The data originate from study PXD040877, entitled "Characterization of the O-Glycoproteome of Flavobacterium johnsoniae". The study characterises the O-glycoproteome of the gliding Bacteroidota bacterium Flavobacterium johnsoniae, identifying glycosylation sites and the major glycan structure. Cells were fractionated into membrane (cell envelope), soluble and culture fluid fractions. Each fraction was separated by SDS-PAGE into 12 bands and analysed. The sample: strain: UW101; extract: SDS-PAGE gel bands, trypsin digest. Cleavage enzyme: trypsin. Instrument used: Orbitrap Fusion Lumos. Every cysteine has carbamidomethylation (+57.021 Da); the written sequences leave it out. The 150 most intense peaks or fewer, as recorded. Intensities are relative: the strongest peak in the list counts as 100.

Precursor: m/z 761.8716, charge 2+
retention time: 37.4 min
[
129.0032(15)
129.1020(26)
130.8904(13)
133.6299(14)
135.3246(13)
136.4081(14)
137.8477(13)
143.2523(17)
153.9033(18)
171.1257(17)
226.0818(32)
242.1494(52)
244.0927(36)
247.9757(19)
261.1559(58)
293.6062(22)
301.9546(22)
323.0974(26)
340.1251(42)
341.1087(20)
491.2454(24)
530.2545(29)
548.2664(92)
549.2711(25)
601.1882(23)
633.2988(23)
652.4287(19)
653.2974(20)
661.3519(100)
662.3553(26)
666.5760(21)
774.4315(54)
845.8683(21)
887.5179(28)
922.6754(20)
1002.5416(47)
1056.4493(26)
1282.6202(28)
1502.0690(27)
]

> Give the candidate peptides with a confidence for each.
ENNYDLIIGTENK, probability 0.99

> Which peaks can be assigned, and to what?
129.10  y1-H2O
226.08  b2-H2O
244.09  b2
261.16  y2
340.13  b3-H2O
341.11  b3-NH3
491.25  y4
530.25  y5-H2O
548.27  y5
549.27  y5 isotope
661.35  y6
662.36  y6 isotope
774.43  y7
887.52  y8
1002.54  y9